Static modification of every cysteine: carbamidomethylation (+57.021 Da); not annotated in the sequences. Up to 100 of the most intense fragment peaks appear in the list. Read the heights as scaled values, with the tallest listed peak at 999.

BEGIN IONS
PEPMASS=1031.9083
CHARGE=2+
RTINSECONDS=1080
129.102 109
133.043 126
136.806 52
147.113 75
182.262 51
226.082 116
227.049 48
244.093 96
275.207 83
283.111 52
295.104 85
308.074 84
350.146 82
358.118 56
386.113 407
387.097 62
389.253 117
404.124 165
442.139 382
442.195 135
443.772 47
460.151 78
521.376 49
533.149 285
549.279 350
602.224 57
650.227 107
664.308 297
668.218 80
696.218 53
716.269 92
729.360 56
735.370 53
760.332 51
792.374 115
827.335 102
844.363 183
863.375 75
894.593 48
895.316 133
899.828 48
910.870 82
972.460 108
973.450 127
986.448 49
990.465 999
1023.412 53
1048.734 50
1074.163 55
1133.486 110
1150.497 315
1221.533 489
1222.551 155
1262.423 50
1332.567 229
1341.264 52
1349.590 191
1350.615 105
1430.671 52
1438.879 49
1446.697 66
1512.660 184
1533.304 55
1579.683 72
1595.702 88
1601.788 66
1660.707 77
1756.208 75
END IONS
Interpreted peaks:
147.113: y1
275.207: y2
389.253: y3
549.279: y4
664.308: y5
792.374: y6
990.465: y8
1150.497: y9
1221.533: y10
1349.590: y11
1512.660: y12
244.093: b2
404.124: b3
129.102: y1-H2O
972.460: y8-H2O
973.450: y8-NH3
1133.486: y9-NH3
1332.567: y11-NH3
1595.702: y13-CH4SO
226.082: b2-H2O
386.113: b3-H2O
387.097: b3-NH3
533.149: b4-H2O
650.227: b5-CH4SO
696.218: b5-H2O
895.316: b7-H2O
308.074: int CM[Oxidation]
442.195: int PTQD
602.224: int PTQDC
716.269: int PTQDCN
133.043: imm C(cam)
Matches:
1. ENCM[Oxidation]YQACPTQDCNKK (0.99)
Elemental formula: C80H127N25O31S4 | Calculated mass: 2061.8013 Da | Matched intensity: 67% | Protein's organism: Homo sapiens | Precursor neutral mass: 2061.802 Da | Residues the ladder does not order: E1-N2, P9-T10

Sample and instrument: This sample is of Homo sapiens origin. Conditions of this sample: clinical group: histologically normal; time: fetal; material: heart; extract: basic reversed-phase peptide fractionation; method: basic reversed-phase fractionation, LTQ Orbitrap Elite; fraction: 01. The proteins were cleaved with trypsin. These are HCD spectra.